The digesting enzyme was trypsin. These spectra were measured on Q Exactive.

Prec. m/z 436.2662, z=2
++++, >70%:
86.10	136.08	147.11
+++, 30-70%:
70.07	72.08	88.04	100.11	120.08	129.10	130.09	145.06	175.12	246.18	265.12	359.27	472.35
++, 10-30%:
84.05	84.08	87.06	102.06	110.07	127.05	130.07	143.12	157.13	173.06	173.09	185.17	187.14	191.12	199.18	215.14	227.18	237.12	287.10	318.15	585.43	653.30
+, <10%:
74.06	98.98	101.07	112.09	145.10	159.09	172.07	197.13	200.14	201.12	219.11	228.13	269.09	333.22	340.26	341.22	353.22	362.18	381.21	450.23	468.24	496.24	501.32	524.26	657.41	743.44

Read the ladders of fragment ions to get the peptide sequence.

Precursor neutral mass is 870.518 Da (m/z 436.2662, charge state 2+).

y series read C-terminus first; origin at water plus a proton (19.018):
y1 147.11: +128.09 = K
y2 246.18: +99.07 = V
y3 359.27: +113.09 = L/I
y4 472.35: +113.08 = L/I
y5 585.43: +113.08 = L/I
Gap between the last y ion and the whole peptide (MH+): 286.10 = an unresolved gap

b series, read from the N-terminus, beginning at a proton (1.007):
b2 173.06: +172.05 = a gap (could be D + G, in either order)
b3 287.10: +114.04 = N

Partial sequence: {172.05}NLLLVK. L stands for leucine or isoleucine, which have the same mass.

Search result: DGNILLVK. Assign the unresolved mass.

The gap of 172.05 is DG, calculated 172.048.
Whole peptide: calculated 870.517 Da, measured 870.518.

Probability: 0.99
Peak labels: 147.11 is y1 | 246.18 is y2 | 359.27 is y3 | 472.35 is y4 | 585.43 is y5 | 173.06 is b2 | 287.10 is b3 | 129.10 is y1-H2O | 130.09 is y1-NH3 | 269.09 is b3-H2O | 496.24 is b5-NH3 | 88.04 is a1 | 145.06 is a2 | 340.26 is ILL internal | 341.22 is NIL internal | 72.08 is imm(V) | 84.08 is imm(K-NH3) | 86.10 is imm(L/I) | 87.06 is imm(N)